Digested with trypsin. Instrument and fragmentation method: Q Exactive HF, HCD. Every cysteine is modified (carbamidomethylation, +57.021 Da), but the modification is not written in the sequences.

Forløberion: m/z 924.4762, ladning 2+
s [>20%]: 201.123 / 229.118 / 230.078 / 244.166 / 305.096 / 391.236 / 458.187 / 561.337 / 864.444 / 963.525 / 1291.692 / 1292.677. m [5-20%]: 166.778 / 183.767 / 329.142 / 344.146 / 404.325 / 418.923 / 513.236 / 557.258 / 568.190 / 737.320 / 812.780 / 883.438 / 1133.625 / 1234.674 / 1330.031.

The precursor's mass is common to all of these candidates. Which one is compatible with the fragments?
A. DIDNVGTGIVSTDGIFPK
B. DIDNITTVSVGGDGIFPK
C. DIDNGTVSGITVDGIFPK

A fits best. In terms of matched b and y ions, the counts are 12 for A, 6 for B and 7 for C.

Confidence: confident
Peaks accounted for: 201.123 -> a2+; 229.118 -> b2+; 230.078 -> int(DN); 244.166 -> y2+; 344.146 -> b3+; 391.236 -> y3+; 458.187 -> b4+; 557.258 -> b5+; 561.337 -> y5+; 864.444 -> y8+; 963.525 -> y9+; 1133.625 -> y11+; 1234.674 -> y12+; 1291.692 -> y13+